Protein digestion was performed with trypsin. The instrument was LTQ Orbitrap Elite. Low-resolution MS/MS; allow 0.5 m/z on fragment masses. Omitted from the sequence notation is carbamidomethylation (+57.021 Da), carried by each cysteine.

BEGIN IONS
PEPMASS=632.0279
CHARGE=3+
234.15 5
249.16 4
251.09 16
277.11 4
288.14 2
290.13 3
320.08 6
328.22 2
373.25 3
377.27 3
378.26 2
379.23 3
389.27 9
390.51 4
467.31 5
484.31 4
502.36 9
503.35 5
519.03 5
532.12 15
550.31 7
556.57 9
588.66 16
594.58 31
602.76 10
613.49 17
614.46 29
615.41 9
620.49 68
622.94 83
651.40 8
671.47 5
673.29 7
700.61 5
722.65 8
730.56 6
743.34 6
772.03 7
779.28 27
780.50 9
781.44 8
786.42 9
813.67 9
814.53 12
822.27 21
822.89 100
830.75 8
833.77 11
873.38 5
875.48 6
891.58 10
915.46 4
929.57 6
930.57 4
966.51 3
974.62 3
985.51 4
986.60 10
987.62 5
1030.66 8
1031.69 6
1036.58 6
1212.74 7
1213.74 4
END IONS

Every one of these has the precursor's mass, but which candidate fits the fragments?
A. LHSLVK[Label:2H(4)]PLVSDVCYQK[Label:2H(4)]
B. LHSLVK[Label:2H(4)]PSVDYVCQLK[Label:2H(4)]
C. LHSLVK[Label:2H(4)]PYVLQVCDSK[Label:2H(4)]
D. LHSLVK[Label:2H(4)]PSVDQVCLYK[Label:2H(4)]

Choice B (LHSLVK[Label:2H(4)]PSVDYVCQLK[Label:2H(4)]). Matched b and y ions per candidate: 9 for A, 13 for B, 8 for C and 10 for D.

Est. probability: 99%
Marked peaks: b2 at 251.09, b3-18 at 320.08, b5 at 550.31, y15^3 at 594.58, b11-18^2 at 613.49, y5 at 651.40, y12^2 at 722.65, y13^2 or b7 at 779.28, y14-18^2 at 813.67, y6 at 814.53, y14^2 at 822.89, y7 at 929.57, y7 isotope at 930.57, y10 at 1212.74, y10 isotope at 1213.74